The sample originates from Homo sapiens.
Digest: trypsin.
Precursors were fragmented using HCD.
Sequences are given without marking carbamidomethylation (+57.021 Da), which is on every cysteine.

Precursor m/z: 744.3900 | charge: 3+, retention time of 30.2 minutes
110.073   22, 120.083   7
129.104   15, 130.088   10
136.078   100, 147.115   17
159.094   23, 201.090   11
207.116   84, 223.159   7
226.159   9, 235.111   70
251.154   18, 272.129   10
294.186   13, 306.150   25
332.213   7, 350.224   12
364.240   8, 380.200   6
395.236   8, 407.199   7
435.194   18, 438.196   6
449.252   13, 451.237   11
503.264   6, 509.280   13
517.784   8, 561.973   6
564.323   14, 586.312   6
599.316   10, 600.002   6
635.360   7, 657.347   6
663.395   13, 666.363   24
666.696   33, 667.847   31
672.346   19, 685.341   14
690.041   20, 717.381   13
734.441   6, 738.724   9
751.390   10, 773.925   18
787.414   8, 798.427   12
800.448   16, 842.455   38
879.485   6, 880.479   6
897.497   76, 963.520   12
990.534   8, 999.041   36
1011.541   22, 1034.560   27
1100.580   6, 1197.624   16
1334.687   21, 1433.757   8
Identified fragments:
ion	m/z
y1 +K	147.115
y2 +F	294.186
y3 +T	395.236
y4 +N	509.280
y5 +Y	672.346
y6 +K	800.448
y8 +NP	1011.541
y9 +W	1197.624
y9++	599.316
y11 +VH	1433.757
y11++	717.381
y12++ +L	773.925
y13++ +H	842.455
y15++ +EL	963.520
y16++ +A	999.041
y16+++	666.363
y17+++ +A	690.041
b2 +YA	235.111
b3 +A	306.150
b4 +E	435.194
b6 +LH	685.341
b7 +L	798.427
b8 +V	897.497
b8++	449.252
b9 +H	1034.560
b9++	517.784
b11 +WN	1334.687
b11++	667.847
y1-H2O	129.104
y1-NH3	130.088
y7-NH3	880.479
y16-NH3++	990.534
b8-H2O	879.485
a2	207.116
a4	407.199
a6	657.347
precursor-NH3+++	738.724
int. AE	201.090
int. LH-CO	223.159
int. PK	226.159
int. LH	251.154
int. AAE	272.129
int. HLV	350.224
int. LHL	364.240
int. ELH	380.200
int. HWN	438.196
int. AELH	451.237
int. PKYNTF	751.390
H immonium	110.073
F immonium	120.083
Y immonium	136.078
W immonium	159.094
y16+++ M+1	666.696
Putative peptide: YAAELHLVHWNPKYNTFK [99%]
PTMs: none; Molecular formula: C107H151N27O26; Intensity explained: 93%; Protein match: Carbonic anhydrase 3 (CA3, P07451); Residues: 114-131; Species: Homo sapiens; Neutral mass: 2230.148 Da